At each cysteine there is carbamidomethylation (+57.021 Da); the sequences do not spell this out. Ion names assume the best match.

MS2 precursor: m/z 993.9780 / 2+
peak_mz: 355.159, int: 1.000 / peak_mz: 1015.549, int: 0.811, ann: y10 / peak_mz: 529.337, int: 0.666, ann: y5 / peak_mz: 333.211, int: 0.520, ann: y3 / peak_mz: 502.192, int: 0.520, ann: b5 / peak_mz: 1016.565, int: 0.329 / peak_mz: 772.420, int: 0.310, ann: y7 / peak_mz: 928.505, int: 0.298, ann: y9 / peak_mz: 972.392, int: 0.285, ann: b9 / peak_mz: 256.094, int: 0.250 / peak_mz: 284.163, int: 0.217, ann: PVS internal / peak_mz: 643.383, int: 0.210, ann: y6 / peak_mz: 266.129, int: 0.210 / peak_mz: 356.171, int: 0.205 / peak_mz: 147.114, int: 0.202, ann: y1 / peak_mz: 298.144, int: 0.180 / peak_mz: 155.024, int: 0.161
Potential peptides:
- [Acetyl]-VGDGMQDNLSGVENPVSVK [0.90]
PTMs: acetylation on the N-terminus
Chemical formula: C82H135N23O32S
Monoisotopic mass: 1985.9364 Da
Matched intensity: 63%
Bonds covered: 8 of 18
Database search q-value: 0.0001
Protein: Aspartate--ammonia ligase (asnA, Q97NQ0)
Protein positions: 40-58
Species: Streptococcus pneumoniae
Observed mass: 1985.941 Da
Order not fixed by the main ion series: V1-M5, Q6-L9, G11-V12, P15-V16, S17-V18

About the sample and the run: Sample organism: Streptococcus pneumoniae TIGR4. The study checks for ribosomal protein bL27 and its N-terminal processing in purified 70S ribosomes of Streptococcus pneumoniae. Ribosomes from wild-type TIGR4 are compared with those from a TIGR4 mutant lacking the Prp protease, one run each. Experimental condition: strain: TIGR4; material: purified 70S ribosome; extract: in-gel trypsin digest, three gel slices. Proteins were subjected to digestion with trypsin. Spectrometer: Q Exactive HF.